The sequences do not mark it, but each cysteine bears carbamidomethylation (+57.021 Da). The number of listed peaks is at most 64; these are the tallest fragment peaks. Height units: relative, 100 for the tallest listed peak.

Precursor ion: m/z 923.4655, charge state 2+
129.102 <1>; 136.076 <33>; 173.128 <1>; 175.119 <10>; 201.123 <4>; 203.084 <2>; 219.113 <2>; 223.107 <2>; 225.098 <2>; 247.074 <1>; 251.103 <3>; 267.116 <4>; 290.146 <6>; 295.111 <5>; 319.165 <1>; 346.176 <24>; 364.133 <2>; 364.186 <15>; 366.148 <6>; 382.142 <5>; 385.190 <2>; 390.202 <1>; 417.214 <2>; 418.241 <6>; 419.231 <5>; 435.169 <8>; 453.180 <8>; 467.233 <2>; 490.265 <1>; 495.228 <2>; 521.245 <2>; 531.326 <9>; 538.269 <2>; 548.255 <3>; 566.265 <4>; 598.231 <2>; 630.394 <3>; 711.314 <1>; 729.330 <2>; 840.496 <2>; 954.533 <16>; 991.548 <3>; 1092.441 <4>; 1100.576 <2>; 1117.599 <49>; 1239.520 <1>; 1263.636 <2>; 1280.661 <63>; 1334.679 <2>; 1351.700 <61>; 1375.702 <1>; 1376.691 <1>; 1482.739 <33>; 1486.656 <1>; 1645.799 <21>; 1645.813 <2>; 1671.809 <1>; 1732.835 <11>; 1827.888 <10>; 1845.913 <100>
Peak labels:
m/z 136.076: Imm-Y
m/z 173.128: a2
m/z 175.119: y1
m/z 201.123: b2
m/z 203.084: int MA
m/z 223.107: int SY-CO
m/z 251.103: int SY
m/z 267.116: int YM-CO
m/z 290.146: y2
m/z 295.111: int YM
m/z 346.176: b3-H2O
m/z 364.133: int SYM-H2O
m/z 364.186: b3
m/z 366.148: int YMA
m/z 382.142: int SYM
m/z 418.241: y3
m/z 453.180: int SYMA
m/z 467.233: a4
m/z 495.228: b4
m/z 531.326: y4
m/z 538.269: a5
m/z 548.255: b5-H2O
m/z 566.265: b5
m/z 630.394: y5
m/z 711.314: b6-H2O
m/z 729.330: b6
m/z 840.496: y7
m/z 954.533: y8
m/z 1100.576: y9-NH3
m/z 1117.599: y9
m/z 1263.636: y10-NH3
m/z 1280.661: y10
m/z 1334.679: y11-NH3
m/z 1351.700: y11
m/z 1482.739: y12
m/z 1645.799: y13
m/z 1671.809: b14
m/z 1732.835: y14
m/z 1845.913: precursor
Proposed peptides: {"LSYMAYYNN[Ammonia-loss]LVLKDR": "tentative", "LSYMAYYN[Ammonia-loss]NLVLKDR": "speculative"}
The fragments leave the site open.
Measured neutral mass: 1844.916 Da

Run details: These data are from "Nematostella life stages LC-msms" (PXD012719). Source species: Nematostella vectensis. Protease for the digest: trypsin. The peptides were measured on Q Exactive. The software merged each recognised isotope cluster into one peak at charge 1.